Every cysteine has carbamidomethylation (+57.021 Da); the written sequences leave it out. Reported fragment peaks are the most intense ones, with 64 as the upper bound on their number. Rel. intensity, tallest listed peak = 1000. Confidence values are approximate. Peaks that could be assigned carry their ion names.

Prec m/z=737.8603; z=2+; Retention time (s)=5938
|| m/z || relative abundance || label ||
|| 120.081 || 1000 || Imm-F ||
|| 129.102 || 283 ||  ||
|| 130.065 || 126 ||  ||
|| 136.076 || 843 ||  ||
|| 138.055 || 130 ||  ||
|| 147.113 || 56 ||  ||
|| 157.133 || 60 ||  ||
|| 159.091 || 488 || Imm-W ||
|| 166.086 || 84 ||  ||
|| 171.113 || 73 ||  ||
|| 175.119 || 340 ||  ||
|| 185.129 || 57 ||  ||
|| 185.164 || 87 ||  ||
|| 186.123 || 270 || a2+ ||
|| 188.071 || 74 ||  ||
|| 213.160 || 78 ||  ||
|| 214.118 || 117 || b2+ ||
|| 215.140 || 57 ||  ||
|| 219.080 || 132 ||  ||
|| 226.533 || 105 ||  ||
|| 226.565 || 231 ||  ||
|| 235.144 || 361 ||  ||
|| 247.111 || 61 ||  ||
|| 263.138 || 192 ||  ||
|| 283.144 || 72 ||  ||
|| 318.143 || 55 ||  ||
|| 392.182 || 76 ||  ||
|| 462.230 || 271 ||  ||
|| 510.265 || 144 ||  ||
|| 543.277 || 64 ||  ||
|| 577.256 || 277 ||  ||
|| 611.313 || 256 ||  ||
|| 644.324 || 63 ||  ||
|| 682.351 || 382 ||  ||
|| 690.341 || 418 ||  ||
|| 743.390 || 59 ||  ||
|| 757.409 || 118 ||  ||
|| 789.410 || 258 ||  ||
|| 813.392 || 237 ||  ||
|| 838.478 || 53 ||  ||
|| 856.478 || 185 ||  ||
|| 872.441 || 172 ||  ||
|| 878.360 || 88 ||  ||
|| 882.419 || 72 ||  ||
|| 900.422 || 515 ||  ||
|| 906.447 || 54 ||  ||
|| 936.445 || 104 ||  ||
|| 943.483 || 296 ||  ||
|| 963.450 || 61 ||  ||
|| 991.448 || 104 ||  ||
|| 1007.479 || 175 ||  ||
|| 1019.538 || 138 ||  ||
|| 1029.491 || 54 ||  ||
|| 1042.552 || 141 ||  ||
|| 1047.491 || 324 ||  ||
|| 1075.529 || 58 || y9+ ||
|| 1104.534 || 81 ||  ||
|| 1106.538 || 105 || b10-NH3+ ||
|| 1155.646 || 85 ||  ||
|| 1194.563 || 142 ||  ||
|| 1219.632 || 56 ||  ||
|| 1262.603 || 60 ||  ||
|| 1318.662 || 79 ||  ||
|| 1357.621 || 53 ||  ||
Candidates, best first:
1) NVWSIEGSLHFW, probability 0.30
Observed mass: 1473.706 Da

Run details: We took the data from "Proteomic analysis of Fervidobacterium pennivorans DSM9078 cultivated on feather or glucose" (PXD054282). Sample source (organism): Fervidobacterium pennivorans DSM 9078. Conditions of this sample: strain: DSM 9078; genome: CP003260. Protein digestion was performed with trypsin. The instrument used was Orbitrap Exploris 480.